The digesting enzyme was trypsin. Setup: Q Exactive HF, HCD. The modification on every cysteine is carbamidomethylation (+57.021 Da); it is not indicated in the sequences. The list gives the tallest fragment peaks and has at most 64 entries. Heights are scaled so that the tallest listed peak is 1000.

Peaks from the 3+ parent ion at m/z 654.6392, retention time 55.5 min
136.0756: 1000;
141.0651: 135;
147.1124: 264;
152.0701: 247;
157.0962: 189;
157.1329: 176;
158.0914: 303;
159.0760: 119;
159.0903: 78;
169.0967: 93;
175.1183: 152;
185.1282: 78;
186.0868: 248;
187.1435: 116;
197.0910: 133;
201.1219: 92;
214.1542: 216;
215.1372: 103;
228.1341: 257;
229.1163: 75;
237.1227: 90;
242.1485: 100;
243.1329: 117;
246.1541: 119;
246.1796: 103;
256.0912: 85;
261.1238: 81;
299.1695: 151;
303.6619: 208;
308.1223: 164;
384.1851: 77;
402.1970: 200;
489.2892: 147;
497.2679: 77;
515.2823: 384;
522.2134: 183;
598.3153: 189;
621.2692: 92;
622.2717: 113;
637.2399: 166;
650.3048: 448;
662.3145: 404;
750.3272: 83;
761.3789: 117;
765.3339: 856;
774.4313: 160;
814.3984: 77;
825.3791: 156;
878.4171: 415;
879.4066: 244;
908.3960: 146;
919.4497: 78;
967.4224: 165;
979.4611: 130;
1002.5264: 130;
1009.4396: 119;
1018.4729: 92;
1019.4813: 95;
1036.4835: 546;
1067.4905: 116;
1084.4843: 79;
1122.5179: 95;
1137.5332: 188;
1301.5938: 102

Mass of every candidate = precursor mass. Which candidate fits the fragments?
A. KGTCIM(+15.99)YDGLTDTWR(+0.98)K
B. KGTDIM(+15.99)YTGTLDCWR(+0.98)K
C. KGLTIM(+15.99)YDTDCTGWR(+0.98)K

The answer is B, KGTDIM(+15.99)YTGTLDCWR(+0.98)K. How many b and y ions does each candidate match? 2 for A, 13 for B and 2 for C.

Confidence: fairly confident, 90%
Peaks accounted for: 136.0756 [imm. Y], 765.3339 [y5], 1036.4835 [y8], 650.3048 [y4], 878.4171 [y6], 662.3145 [b6], 515.2823 [b5], 147.1124 [y1], 402.1970 [b4], 598.3153 [b6-CH4SO], 1137.5332 [y9], 825.3791 [b7], 908.3960 [b15 2+], 141.0651 [internal GT-H2O], 979.4611 [y7], 159.0760 [internal GT], 761.3789 [b7-CH4SO], 187.1435 [internal TL-CO], 215.1372 [internal TL], 1019.4813 [y8-H2O iso1], 169.0967 [b2-NH3], 1018.4729 [y8-H2O], 201.1219 [internal DI-CO], 261.1238 [internal IM(+15.99)], 1084.4843 [b10], 919.4497 [b9-CH4SO], 159.0903 [imm. W], 384.1851 [b4-H2O], 497.2679 [b5-H2O], 229.1163 [internal DI]